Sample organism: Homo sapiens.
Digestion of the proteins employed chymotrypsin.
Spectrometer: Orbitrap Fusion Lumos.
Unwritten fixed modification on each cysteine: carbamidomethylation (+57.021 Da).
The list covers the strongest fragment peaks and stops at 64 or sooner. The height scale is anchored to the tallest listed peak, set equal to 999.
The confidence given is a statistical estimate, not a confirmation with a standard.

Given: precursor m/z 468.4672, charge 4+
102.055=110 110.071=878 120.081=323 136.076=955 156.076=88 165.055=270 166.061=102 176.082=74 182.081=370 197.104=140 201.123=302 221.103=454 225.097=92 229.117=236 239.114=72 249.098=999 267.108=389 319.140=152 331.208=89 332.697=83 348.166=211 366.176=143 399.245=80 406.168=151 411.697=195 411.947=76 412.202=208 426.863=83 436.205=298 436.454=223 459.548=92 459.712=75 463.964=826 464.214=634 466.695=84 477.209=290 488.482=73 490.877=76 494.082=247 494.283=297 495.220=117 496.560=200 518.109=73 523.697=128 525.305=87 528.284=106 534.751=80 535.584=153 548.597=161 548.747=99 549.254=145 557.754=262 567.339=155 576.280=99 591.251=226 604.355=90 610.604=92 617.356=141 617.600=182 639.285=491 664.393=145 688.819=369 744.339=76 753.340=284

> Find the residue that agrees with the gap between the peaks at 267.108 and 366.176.
They sit 99.068 apart, and that matches valine (V) (residue mass 99.068).

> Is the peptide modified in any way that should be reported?
No, none to report.

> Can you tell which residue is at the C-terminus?
Tyrosine, written Y.

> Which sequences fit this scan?
#1 EHVEVYERTHGQSHY (0.99)

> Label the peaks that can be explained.
102.055 is a1+, 110.071 is immonium H, 136.076 is immonium Y, 182.081 is y1+, 197.104 is internal-SH-CO, 201.123 is internal-VE-CO, 225.097 is internal-SH, 229.117 is internal-VE, 239.114 is a2+, 249.098 is b2-H2O+, 267.108 is b2+, 319.140 is y2+, 348.166 is b8+++, 366.176 is b3+, 406.168 is y3+, 436.205 is y14++++, 436.454 is y14++++ 13C, 459.548 is y11+++, 463.964 is p-H2O++++, 464.214 is p-NH3++++, 477.209 is b4-H2O+, 495.220 is b4+, 535.584 is y13+++, 548.747 is y9-H2O++, 557.754 is y9++, 576.280 is b5-H2O+, 591.251 is y5+, 639.285 is y10++, 688.819 is y11++, 744.339 is y12-H2O++, 753.340 is y12++